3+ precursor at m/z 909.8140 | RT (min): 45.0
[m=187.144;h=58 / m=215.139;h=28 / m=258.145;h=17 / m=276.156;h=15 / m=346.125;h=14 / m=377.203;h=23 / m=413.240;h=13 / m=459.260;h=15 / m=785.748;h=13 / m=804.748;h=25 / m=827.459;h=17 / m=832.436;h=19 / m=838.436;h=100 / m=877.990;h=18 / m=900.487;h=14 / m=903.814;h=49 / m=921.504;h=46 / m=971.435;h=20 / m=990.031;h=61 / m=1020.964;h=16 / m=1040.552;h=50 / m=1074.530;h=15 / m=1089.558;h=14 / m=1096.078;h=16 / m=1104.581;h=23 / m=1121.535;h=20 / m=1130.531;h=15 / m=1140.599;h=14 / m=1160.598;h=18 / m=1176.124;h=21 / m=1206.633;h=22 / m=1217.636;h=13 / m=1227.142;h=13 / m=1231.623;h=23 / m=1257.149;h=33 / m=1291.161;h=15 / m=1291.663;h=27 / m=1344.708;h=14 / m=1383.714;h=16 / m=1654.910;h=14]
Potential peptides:
1) TITGFQTHSTPVLLAAGDRAELATEK	very strong
Modifications: none
Elemental formula: C119H195N33O40
Intensity explained: 81%
Bond coverage: 17 of 25
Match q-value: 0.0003
Observed mass: 2726.420 Da
Order taken from the database: T1-I2, G4-F5, P11-L13, G17-D18, R19-L22
Assigned peaks: a(2) (187.14), b(2) (215.14), y(2)-H2O (258.15), y(2) (276.16), y(3) (377.20), y(8)++ (459.26), y(16)++ (827.46), y(24)+++ (838.44), y(17)++ (877.99), y(8)-NH3 (900.49), precursor-H2O+++ (903.81), y(18)++ (921.50), y(19)++ (990.03), y(20)++ (1040.55), b(10) (1074.53), y(10) (1089.56), y(21)-NH3++ (1096.08), y(21)++ (1104.58), b(22)++ (1140.60), y(11) (1160.60), b(23)++ (1176.12), y(23)++ (1206.63), b(24)-H2O++ (1217.64), y(12) (1231.62), y(24)++ (1257.15), b(25)++ (1291.16), b(25)++ M+1 (1291.66), y(13) (1344.71), b(13) (1383.71)

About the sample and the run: Digestion protease: trypsin. Note that the instrument was Q Exactive HF.